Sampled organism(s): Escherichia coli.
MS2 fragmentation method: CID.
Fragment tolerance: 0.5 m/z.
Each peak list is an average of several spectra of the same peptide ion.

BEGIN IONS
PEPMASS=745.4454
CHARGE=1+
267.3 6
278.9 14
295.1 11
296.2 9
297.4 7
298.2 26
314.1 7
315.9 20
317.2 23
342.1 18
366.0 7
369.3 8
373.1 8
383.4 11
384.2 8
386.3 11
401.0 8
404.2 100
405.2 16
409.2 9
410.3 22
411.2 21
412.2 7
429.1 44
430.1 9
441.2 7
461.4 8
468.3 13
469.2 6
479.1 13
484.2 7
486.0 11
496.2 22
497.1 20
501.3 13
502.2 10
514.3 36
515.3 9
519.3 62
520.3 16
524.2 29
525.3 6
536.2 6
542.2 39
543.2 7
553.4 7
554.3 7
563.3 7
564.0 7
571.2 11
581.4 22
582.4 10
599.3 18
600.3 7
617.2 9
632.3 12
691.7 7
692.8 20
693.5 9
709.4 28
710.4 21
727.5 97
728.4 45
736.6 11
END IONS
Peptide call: LLDSLGK
Estimated confidence: 0.99
Close rivals: -
Chemical formula: C33H60N8O11
Bonds covered: 6 of 6
Residues the ladder does not order: none
Explained peaks: [(314.1, "a3"), (317.2, "y3"), (342.1, "b3"), (404.2, "y4"), (405.2, "y4 isotope"), (429.1, "b4"), (430.1, "b4 isotope"), (501.3, "y5-H2O"), (514.3, "a5"), (519.3, "y5"), (520.3, "y5 isotope"), (524.2, "b5-H2O"), (525.3, "b5-H2O isotope"), (542.2, "b5"), (543.2, "b5 isotope"), (581.4, "b6-H2O"), (582.4, "b6-H2O isotope"), (599.3, "b6"), (600.3, "b6 isotope"), (632.3, "y6"), (727.5, "p-H2O")]